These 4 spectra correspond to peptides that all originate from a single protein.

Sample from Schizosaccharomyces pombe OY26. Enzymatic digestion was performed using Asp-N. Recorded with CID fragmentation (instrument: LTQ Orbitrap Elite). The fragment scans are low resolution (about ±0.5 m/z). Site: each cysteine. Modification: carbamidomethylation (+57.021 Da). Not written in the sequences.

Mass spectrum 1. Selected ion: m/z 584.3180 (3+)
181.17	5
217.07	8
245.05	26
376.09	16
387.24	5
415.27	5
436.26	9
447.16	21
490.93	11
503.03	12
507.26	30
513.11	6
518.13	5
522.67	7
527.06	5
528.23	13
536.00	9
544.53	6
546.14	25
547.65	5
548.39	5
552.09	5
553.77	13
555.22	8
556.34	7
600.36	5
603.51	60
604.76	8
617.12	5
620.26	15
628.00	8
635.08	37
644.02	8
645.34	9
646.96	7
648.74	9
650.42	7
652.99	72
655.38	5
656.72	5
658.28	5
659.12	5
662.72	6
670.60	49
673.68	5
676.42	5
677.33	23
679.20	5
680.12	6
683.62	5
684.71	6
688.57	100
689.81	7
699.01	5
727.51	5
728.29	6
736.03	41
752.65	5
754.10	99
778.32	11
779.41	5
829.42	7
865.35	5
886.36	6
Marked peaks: 688.57 [y14++], 754.10 [y15++], 652.99 [y13++], 603.51 [y12++], 507.26 [y5], 245.05 [b2], 546.14 [b5 or y16+++], 677.33 [y7], 447.16 [b4], 376.09 [b3], 620.26 [y6], 553.77 [y11++], 528.23 [b5-H2O], 503.03 [y15+++], 778.32 [y8], 436.26 [y4], 645.34 [b6], 217.07 [a2], 886.36 [b8], 779.41 [y8 isotope], 658.28 [b13++]
Potential peptides:
- DEMAVVKLSTGIAAFAK	confident, 99%

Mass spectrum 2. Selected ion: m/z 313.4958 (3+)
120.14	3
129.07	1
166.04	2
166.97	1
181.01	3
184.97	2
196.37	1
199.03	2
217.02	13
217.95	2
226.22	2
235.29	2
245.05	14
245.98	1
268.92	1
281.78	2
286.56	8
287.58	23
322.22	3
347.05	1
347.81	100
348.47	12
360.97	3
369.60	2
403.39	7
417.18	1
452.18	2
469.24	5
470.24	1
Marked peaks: 347.81 [y5++], 245.05 [b2], 217.02 [a2], 403.39 [y6-H2O++], 469.24 [y3], 120.14 [imm(F)], 322.22 [y2], 235.29 [y3++]
Potential peptides:
- DEPKFRF	confident, 99%

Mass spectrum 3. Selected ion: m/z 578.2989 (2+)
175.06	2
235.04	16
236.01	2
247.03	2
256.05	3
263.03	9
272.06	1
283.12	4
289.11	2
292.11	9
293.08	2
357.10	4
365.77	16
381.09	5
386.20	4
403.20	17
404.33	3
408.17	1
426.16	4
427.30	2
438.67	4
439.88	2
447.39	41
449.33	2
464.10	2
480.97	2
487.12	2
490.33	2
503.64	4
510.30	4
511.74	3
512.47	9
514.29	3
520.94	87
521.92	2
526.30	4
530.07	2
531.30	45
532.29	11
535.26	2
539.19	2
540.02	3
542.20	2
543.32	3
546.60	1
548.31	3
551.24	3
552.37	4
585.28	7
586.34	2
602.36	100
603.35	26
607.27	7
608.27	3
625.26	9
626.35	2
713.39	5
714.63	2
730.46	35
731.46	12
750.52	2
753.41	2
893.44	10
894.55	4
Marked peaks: 602.36 [y5], 520.94 [y8++], 531.30 [y4], 447.39 [y7++], 730.46 [y6], 603.35 [y5 isotope], 403.20 [y3], 235.04 [a2], 365.77 [y6++], 731.46 [y6 isotope], 532.29 [y4 isotope], 893.44 [y7], 263.03 [b2], 625.26 [b5], 585.28 [y5-NH3], 607.27 [b5-H2O], 713.39 [y6-NH3], 526.30 [a4], 894.55 [y7 isotope], 426.16 [b3], 386.20 [y3-NH3], 514.29 [y4-NH3], 404.33 [y3 isotope], 289.11 [y2], 626.35 [b5 isotope], 175.06 [y1], 586.34 [y5-NH3 isotope], 753.41 [b6], 408.17 [b3-H2O]
Potential peptides:
- DFYKAKNNR	confident, 99%

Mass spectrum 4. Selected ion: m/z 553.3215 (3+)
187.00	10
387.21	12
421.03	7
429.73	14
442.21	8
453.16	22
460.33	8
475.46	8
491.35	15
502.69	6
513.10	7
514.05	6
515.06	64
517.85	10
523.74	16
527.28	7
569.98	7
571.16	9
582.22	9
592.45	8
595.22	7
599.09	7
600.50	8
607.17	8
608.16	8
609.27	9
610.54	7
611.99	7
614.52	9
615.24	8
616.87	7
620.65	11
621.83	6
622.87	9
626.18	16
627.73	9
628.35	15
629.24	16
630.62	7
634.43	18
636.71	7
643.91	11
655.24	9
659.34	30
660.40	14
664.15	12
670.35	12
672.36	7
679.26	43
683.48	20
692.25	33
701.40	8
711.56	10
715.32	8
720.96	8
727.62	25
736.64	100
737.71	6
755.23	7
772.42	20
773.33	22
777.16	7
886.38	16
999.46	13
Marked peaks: 736.64 [y13++], 515.06 [y14+++], 679.26 [y12++], 659.34 [y6], 453.16 [y12+++], 773.33 [b7], 772.42 [y7], 886.38 [b8], 628.35 [y11++], 491.35 [b9-H2O++ or y13+++], 660.40 [y6 isotope], 999.46 [b9], 664.15 [b12++], 387.21 [b7++ or y7++], 711.56 [b13-H2O++], 187.00 [b2], 442.21 [y4-H2O], 460.33 [y4], 672.36 [b6]
Potential peptides:
- DADTLRTILKAKLEA	confident, 99%

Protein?
Transaldolase (tal1, O42700).

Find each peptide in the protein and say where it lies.
DFYKAKNNR (184-192), DEPKFRF (280-286), DEMAVVKLSTGIAAFAK (291-307), DADTLRTILKAKLEA (308-322).

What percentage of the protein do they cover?
They cover 15% of the protein, 48 of its 322 residues.